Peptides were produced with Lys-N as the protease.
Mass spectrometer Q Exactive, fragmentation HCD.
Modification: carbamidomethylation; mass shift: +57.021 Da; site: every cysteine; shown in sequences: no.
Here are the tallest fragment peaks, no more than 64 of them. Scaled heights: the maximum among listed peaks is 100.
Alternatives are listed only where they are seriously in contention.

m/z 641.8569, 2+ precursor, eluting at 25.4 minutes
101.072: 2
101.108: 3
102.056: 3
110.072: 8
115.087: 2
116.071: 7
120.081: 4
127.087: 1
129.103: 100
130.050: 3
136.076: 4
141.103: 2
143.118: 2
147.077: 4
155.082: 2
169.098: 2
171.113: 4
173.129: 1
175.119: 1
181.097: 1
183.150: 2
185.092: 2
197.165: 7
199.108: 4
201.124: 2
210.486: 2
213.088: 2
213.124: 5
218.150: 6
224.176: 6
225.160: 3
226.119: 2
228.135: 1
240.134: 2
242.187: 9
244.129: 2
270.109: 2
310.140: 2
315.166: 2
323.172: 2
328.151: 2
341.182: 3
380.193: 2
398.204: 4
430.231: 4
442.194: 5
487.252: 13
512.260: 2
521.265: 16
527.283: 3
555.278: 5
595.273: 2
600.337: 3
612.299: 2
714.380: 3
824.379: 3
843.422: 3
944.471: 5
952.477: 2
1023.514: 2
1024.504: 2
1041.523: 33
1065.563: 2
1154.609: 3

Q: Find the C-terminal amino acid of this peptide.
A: A, alanine.

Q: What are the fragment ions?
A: 1041.523 y10, 521.265 y10++, 487.252 y5, 242.187 b2, 224.176 b2-H2O, 218.150 y2, 555.278 internal PTENI, 442.194 internal PTEN, 944.471 y9, 398.204 internal GPDK, 430.231 y4, 341.182 internal PDK, 714.380 y7, 600.337 y6, 843.422 y8, 101.108 a1, 225.160 b2-NH3, 102.056 imm(E), 1154.609 y11, 270.109 internal GPD, 201.124 y2-NH3, 328.151 internal PTE, 1024.504 y10-NH3, 1023.514 y10-H2O, 1065.563 b10, 310.140 internal PTE-H2O, 315.166 y3-H2O, 612.299 internal PTENIG, 512.260 y10-H2O++

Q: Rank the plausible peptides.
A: KLPTENIGPDKA (0.99)

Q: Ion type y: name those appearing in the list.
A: y2, y4, y5, y6, y7, y8, y9, y10 and y11.

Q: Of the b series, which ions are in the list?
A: b2 and b10.